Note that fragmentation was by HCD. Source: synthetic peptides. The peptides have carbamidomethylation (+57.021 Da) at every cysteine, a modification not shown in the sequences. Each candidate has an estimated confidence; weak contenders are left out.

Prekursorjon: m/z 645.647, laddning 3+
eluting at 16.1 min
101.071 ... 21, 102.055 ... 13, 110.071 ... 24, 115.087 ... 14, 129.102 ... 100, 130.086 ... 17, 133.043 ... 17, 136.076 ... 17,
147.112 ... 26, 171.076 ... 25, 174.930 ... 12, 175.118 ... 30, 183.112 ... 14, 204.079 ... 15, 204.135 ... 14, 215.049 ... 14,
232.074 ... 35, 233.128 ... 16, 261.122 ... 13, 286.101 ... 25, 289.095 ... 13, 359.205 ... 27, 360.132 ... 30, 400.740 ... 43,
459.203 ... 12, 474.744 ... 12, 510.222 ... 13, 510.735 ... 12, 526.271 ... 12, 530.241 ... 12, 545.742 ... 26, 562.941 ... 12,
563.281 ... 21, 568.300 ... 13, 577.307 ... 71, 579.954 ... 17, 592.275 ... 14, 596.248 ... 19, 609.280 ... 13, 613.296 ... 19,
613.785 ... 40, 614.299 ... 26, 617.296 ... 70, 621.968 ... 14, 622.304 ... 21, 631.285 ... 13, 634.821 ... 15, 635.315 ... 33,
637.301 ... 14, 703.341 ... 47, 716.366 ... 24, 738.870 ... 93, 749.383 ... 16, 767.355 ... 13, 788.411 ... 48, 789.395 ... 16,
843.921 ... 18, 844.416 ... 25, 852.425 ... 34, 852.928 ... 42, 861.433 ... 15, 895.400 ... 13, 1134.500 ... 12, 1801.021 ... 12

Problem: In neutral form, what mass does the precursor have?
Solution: 1933.919 Da [(m/z − 1.00728) × 3].

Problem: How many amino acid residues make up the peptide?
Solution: A total of 16 residues.

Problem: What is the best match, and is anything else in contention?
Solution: ACQVAHDHTDQVIRER
P(correct): 0.99
Next best: n/a

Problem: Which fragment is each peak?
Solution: 101.07 is immonium Q; 102.06 is immonium E; 110.07 is immonium H; 133.04 is immonium C(cam); 175.12 is y1; 204.08 is a2; 232.07 is b2; 360.13 is b3; 400.74 is y6^2; 459.20 is b4; 530.24 is b5; 568.30 is y9-18^2; 577.31 is y9^2; 621.97 is y15^3; 622.30 is y15^3 M+1; 634.82 is y10^2; 703.34 is y11^2; 738.87 is y12^2; 788.41 is y13^2; 843.92 is y14-17^2; 844.42 is y14-17^2 M+1; 852.43 is y14^2; 852.93 is y14^2 M+1